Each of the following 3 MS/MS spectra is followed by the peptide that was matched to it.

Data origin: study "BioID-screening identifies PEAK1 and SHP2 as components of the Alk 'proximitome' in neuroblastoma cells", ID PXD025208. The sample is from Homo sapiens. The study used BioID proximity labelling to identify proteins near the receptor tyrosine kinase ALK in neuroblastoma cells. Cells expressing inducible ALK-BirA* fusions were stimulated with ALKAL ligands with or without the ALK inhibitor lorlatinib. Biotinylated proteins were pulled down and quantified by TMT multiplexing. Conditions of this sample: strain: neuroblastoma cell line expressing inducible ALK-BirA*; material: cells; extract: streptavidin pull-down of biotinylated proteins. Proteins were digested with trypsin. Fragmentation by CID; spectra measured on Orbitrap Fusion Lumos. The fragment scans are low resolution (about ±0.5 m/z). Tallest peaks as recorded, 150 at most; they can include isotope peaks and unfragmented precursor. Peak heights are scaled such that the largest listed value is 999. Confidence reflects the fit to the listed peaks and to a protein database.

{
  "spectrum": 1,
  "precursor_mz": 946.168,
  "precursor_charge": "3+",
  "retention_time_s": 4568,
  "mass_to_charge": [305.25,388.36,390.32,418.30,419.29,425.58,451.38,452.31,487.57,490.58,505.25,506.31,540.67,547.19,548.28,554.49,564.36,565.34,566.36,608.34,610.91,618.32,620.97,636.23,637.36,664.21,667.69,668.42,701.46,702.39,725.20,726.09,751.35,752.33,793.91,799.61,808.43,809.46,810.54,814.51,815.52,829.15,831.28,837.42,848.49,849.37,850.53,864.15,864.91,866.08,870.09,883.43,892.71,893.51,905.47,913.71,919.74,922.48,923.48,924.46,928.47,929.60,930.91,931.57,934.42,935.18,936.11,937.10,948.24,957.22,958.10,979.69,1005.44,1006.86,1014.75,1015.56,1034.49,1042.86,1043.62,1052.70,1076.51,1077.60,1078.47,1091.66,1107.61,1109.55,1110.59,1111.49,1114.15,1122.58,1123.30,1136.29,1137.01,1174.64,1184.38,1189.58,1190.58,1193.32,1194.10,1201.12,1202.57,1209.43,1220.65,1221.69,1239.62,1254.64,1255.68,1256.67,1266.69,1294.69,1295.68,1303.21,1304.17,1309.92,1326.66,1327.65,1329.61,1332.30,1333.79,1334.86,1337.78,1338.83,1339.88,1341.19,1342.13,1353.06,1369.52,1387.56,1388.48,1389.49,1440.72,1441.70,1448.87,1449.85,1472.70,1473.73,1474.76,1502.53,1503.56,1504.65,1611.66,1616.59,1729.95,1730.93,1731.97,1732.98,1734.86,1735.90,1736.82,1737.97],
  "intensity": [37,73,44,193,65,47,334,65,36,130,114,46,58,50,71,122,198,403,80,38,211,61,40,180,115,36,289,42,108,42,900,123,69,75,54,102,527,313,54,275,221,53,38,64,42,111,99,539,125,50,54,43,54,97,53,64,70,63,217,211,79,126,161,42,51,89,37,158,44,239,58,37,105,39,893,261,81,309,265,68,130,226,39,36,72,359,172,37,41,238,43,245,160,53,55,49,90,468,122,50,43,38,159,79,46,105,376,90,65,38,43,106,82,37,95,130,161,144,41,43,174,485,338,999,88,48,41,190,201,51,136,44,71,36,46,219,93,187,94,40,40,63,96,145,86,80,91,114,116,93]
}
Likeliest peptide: [TMTpro]-LK[TMTpro]EQLLDC[Methylthio]EGEDGWNK[TMTpro] as its M+1 isotope
Confidence in the match: firm, 99%
Matched peaks:
451.38  y1+
565.34  y2+
751.35  y3+
808.43  y4+
923.48  y5+
1109.55  y7+
1387.56  y9+
1502.53  y10+
418.30  b1+
979.69  b3+
490.58  b3++
1107.61  b4+
554.49  b4++
1333.79  b6+
667.69  b6++
1448.87  b7+
725.20  b7++
799.61  b8++
864.15  b9++
957.22  b11++
1014.75  b12++
1042.86  b13++
1136.29  b14++
1193.32  b15++
905.47  y5-H2O+
390.32  a1+
610.91  b5++ or y8-H2O++
1220.65  b5+ or y8-H2O+
419.29  b1+ M+1
452.31  y1+ M+1
566.36  y2+ M+1
809.46  y4+ M+1
1110.59  y7+ M+1
1334.86  b6+ M+1
1388.48  y9+ M+1
1449.85  b7+ M+1
1503.56  y10+ M+1

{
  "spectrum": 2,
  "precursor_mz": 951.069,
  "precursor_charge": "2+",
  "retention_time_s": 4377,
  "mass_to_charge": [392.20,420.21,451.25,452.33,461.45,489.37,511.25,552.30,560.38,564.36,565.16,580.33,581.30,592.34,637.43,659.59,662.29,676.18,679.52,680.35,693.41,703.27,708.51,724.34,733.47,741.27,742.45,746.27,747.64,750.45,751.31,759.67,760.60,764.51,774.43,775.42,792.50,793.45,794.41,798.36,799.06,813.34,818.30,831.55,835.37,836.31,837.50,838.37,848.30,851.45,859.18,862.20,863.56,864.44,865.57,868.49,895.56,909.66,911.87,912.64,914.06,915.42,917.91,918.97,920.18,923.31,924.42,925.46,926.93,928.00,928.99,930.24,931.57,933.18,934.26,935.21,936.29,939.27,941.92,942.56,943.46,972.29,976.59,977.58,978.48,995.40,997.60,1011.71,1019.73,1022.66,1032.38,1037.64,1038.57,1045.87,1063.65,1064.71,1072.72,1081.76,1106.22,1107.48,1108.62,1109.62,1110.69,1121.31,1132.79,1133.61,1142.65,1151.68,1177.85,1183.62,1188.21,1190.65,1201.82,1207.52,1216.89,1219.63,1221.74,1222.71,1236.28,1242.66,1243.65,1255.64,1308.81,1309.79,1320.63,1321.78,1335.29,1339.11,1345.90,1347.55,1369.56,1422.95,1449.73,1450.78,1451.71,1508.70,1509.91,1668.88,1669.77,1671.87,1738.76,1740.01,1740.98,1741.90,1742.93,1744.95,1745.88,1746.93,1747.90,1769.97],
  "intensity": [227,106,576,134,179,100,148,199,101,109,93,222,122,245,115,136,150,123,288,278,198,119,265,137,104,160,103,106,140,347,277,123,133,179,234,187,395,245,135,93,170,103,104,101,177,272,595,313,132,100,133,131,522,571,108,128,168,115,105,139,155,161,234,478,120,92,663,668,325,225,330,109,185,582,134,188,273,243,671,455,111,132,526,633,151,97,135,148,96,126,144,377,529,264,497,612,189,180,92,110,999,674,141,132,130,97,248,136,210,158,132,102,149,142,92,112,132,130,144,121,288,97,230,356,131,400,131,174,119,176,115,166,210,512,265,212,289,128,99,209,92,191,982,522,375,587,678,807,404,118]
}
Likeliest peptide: [TMTpro]-SSLSIALSSGLEK[TMTpro] as its M+1 isotope
Confidence in the match: firm, 99%
Matched peaks:
580.33  y2+
693.41  y3+
750.45  y4+
837.50  y5+
924.42  y6+
1037.64  y7+
1108.62  y8+
1221.74  y9+
1308.81  y10+
392.20  b1+
592.34  b3+
679.52  b4+
792.50  b5+
863.56  b6+
976.59  b7+
1063.65  b8+
1449.73  b12+
733.47  y4-NH3+
774.43  b5-H2O+
564.36  a3+
764.51  a5+
451.25  a2+ or y1+
941.92  precursor-H2O++
793.45  b5+ M+1
838.37  y5+ M+1
1109.62  y8+ M+1

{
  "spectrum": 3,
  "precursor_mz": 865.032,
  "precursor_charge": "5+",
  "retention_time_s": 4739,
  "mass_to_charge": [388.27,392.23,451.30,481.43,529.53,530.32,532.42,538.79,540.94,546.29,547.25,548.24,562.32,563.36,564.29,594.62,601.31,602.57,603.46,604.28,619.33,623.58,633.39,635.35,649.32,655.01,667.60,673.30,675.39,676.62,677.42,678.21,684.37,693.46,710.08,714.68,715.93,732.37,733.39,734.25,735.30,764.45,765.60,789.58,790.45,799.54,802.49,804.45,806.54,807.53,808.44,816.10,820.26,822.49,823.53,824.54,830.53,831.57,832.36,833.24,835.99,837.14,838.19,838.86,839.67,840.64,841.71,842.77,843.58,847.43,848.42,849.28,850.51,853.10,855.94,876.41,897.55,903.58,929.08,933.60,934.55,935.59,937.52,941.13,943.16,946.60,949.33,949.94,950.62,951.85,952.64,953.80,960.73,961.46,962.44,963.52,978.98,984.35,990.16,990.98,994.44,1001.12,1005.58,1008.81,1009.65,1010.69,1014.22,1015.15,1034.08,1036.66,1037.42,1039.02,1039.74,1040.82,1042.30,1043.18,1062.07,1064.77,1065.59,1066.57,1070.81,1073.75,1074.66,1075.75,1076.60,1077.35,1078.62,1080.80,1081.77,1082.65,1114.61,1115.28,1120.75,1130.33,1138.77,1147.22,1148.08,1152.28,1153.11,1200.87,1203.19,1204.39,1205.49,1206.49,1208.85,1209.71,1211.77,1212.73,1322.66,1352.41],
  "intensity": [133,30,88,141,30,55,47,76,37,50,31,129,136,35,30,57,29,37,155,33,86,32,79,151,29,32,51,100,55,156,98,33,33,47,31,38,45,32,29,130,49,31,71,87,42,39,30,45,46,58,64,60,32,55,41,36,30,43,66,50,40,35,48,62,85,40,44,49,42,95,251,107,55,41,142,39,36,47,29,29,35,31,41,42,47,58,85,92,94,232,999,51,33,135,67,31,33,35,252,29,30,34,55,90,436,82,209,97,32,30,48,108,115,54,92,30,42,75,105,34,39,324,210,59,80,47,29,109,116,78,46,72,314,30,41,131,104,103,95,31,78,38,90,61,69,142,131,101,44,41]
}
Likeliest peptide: [TMTpro]-GGEADNLDEFLK[TMTpro]EFENPEVPREDQQQQHQQR as its M+2 isotope
Confidence in the match: good, 90%
Alternative assignments: [TMTpro]-GGEADNLDEFLK[TMTpro]EFEN[Deamidated]PEVPREDQQQQHQQR as its M+1 isotope (speculative, 5%)
A deamidated peptide is hard to tell from a heavier isotope of the unmodified one.
Matched peaks (top candidate):
789.58  y12++
951.85  y15++
673.30  y16+++
1073.75  y17++
1147.22  y18++
1211.77  y19++
990.16  y21+++
1039.02  y22+++
548.24  b3+
619.33  b4+
734.25  b5+
848.42  b6+
961.46  b7+
1076.60  b8+
1205.49  b9+
1014.22  b13++
1152.28  b15++
1042.30  b22+++
1080.80  b23+++ or y8+
735.30  b5+ M+1
849.28  b6+ M+1
962.44  b7+ M+1
1206.49  b9+ M+1